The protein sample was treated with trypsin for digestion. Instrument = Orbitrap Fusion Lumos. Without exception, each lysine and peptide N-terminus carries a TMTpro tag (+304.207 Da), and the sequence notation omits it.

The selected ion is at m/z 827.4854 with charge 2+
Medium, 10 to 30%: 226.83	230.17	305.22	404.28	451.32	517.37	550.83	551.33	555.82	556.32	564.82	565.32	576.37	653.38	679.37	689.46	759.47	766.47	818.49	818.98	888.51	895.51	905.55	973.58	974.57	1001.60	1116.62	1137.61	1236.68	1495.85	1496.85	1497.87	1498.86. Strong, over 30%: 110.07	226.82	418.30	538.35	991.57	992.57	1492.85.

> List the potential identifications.
LVNQEIDSK
Probability correct: 99%

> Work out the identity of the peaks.
305.22	intact tag
418.30	b1
451.32	y1
517.37	b2
538.35	y2
653.38	y3
759.47	b4
766.47	y4
818.49	prec-H2O 2+
818.98	prec-NH3 2+
888.51	b5
895.51	y5
1001.60	b6
1116.62	b7
1137.61	y7
1236.68	y8

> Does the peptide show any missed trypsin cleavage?
No site was missed.